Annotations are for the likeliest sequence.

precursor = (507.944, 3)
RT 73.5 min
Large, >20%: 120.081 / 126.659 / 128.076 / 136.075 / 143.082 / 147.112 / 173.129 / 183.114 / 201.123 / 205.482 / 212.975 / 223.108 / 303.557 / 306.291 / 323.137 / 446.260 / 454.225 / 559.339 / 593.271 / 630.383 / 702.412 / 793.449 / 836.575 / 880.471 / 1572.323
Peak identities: Imm-Y at 136.075, b2 at 143.082, y1 at 147.112, internal SL-CO at 173.129, internal SL-H2O at 183.114, internal SL at 201.123, y4 at 446.260, b5-H2O at 454.225, y5 at 559.339, y6 at 630.383, y7 at 793.449, y8 at 880.471
Rank 1: AASLEAVSYAIDALK 0.99
Modifications: none | Protein: Molybdopterin synthase catalytic subunit (MOCS2, A4FUY7) | Residues: 145-159 | Organism: Bos taurus | Measured neutral mass: 1520.810 Da

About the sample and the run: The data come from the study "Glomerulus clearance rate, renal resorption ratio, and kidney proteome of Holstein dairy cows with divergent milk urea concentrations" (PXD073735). Organism: Bos taurus. Enzyme: trypsin. Recorded on Q Exactive HF.